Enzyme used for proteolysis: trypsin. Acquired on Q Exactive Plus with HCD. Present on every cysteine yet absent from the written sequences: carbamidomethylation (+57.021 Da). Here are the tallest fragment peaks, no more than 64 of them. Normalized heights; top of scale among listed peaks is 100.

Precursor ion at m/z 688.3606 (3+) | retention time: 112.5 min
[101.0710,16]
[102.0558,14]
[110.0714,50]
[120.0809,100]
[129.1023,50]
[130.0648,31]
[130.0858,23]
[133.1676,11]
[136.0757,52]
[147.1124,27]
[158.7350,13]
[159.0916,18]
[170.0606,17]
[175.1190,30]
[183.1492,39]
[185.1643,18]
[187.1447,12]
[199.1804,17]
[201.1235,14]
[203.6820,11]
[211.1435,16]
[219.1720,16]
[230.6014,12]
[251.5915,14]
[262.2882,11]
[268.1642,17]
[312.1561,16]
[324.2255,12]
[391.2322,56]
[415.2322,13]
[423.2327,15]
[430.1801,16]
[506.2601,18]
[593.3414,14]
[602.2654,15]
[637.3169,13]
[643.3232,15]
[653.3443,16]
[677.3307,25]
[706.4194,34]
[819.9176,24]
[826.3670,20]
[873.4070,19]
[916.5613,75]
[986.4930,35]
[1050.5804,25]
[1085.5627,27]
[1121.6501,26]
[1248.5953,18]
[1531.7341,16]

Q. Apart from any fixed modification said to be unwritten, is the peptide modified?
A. Yes, namely cyclisation to pyroglutamate on the N-terminus.

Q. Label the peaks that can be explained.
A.
  147.1124 y1 +K
  391.2322 y3 +PF
  506.2601 y4 +D
  643.3232 y5 +H
  873.4070 y7 +TE
  986.4930 y8 +L
  1085.5627 y9 +V
  677.3307 y11++ +HM
  819.9176 y14++ +TAI
  312.1561 b3 +(pyro)-QSL
  129.1023 y1-H2O
  130.0858 y1-NH3
  415.2322 b8-H2O++
  423.2327 TAIH internal
  101.0710 imm Q
  102.0558 imm E
  110.0714 imm H
  120.0809 imm F

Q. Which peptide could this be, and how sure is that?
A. (pyro)-QSLLTAIHMVLTEHDPFK, high, 99%

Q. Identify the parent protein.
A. RUN domain-containing protein 1 (RUNDC1, Q96C34), residues 514 to 531.

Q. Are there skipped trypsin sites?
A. Count: 0.